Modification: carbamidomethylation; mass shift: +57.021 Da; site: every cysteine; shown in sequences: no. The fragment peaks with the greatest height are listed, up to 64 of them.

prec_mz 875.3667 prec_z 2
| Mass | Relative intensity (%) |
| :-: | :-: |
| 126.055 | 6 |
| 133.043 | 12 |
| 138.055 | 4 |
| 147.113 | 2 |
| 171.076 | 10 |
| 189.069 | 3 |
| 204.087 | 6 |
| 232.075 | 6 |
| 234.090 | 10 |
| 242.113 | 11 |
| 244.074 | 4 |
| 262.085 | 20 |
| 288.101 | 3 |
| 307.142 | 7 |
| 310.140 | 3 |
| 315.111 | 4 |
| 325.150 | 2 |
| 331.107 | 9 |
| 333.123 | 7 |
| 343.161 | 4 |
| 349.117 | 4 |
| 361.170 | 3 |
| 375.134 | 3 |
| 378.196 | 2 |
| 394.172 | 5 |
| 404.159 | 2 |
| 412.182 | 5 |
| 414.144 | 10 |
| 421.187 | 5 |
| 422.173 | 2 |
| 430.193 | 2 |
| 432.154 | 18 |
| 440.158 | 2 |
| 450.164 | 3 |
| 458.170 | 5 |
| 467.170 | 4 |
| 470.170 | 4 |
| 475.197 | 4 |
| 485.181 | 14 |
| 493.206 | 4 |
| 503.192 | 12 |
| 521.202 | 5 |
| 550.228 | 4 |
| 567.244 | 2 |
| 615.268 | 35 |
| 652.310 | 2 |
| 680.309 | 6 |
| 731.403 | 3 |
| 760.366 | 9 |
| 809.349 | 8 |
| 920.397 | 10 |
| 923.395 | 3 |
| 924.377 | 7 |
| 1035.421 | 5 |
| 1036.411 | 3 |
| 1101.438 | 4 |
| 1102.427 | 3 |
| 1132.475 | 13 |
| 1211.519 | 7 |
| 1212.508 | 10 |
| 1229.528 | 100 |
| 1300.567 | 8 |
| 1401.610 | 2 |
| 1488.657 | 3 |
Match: CTSTAPPDCPIENCK
Confidence: secure
Modifications: only the fixed ones | Calculated mass: 1748.7168 Da | Precursor mass error: +1.2 ppm | Intensity explained: 68% | Backbone bonds with an ion: 12 of 14 | Residues the ladder does not order: C1-T2, P10-I11
Fragment assignments:
a1	133.043
y1	147.113
a2	234.090
b2-18	244.074
b2	262.085
y2	307.142
internal-PPD	310.140
b3-18	331.107
b3	349.117
internal-TSTA	361.170
y3-17	404.159
y3	421.187
a4	422.173
b4-18	432.154
b4	450.164
internal-PPDC	470.170
a5	493.206
b5-18	503.192
b5	521.202
y4	550.228
y10(2+)	615.268
internal-PPDCPI	680.309
y6	760.366
y7	920.397
y8	1035.421
y9	1132.475
y10-18	1211.519
y10-17	1212.508
y10	1229.528
y11	1300.567
y12	1401.610
y13	1488.657

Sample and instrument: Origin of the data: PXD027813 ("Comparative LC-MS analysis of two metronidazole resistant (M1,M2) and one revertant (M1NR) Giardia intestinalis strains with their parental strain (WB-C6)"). This one is from Giardia lamblia ATCC 50803. Experimental condition: material: trophozoite cells; medium: TYI-S-33; strain: WB-C6; genotype: parental, metronidazole sensitive. The proteins were cleaved with trypsin. Data were collected with HCD fragmentation on Q Exactive Plus.